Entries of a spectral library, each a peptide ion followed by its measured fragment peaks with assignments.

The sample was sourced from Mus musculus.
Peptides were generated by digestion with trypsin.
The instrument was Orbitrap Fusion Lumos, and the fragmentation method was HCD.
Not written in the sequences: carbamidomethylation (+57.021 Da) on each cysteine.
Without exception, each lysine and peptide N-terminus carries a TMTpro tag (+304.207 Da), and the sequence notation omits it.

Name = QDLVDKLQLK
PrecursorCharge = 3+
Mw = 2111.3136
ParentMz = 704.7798
110.07 <5>
120.08 <4>
178.17 <4>
178.26 <5>
230.17 <13>
232.18 <18>
241.08 <3>
243.13 <7>
259.09 <6>
272.17 <9>
305.21 <14> (intact tag)
323.23 <6>
344.09 <9>
372.18 <3>
388.29 <7>
433.27 <9> (b1)
451.32 <57> (y1)
457.18 <10>
548.30 <20> (b2)
564.41 <29> (y2)
586.22 <3>
619.43 <17> (y5++)
624.38 <5>
654.40 <9> (b6++)
661.38 <11> (b3)
662.33 <4>
675.44 <5> (y3-NH3)
676.94 <5> (y6++)
680.75 <5>
692.46 <12> (y3)
693.45 <8>
696.94 <3>
699.11 <4> (p-NH3+++)
710.94 <8> (b7++)
760.45 <8> (b4)
774.97 <15> (b8++)
783.02 <9> (y8++)
805.55 <8> (y4)
822.49 <10>
831.51 <7> (b9++)
840.53 <6> (y9++)
861.46 <3>
875.48 <18> (b5)
904.56 <5>
941.08 <8>
951.54 <4>
968.09 <9>
976.60 <19>
977.10 <100>
991.60 <5>
1061.55 <3>
1078.72 <10>
1148.65 <4>
1193.74 <3>
1261.73 <5>
1389.79 <5>
1405.90 <4>
1502.88 <4>
1722.02 <4>
1776.04 <4>
1792.05 <5>
1794.06 <26>
1798.08 <4>
1823.06 <3>
Confidence in the match: near certain

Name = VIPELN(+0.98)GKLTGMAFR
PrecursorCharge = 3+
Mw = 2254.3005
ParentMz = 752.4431
120.08 <4> (F immonium)
175.12 <24> (y1)
178.26 <5>
178.27 <7>
218.16 <5>
227.10 <9> (internal PE)
230.17 <20>
232.18 <9>
246.16 <5>
304.21 <9>
305.16 <4> (y2-NH3)
305.21 <19> (intact tag)
329.24 <5>
331.25 <5>
333.25 <4>
340.19 <4> (internal IPE)
376.29 <28> (a1)
404.28 <100> (b1)
455.21 <5> (internal PELN(+0.98))
489.37 <8> (a2)
508.34 <5>
517.37 <82> (b2)
581.29 <8> (y5)
589.88 <5>
607.42 <12>
642.88 <70> (y9++)
682.34 <7> (y6)
700.39 <16> (y10++)
740.39 <4>
743.46 <16> (b4)
746.77 <4> (p-NH3+++)
756.93 <7> (y11++)
795.42 <5> (y7)
811.43 <9>
851.51 <4>
856.55 <5> (b5)
869.98 <28> (y13++)
870.48 <41> (y13++ 13C)
924.51 <6>
926.52 <10> (y14++)
927.02 <18> (y14++ 13C)
971.58 <17> (b6)
976.55 <4>
1014.07 <5>
1039.58 <5>
1048.09 <10>
1048.59 <41>
1124.61 <17>
1125.61 <20>
1126.61 <25>
1154.62 <6>
1218.68 <4>
1219.68 <5>
1241.64 <4>
1284.74 <21> (y9)
1331.76 <5>
1399.77 <8> (y10)
1400.77 <12> (y10 13C)
1578.82 <5>
1579.82 <11>
1738.94 <16> (y13)
1739.96 <22> (y13 13C)
1936.03 <6>
1940.05 <5>
Confidence in the match: near certain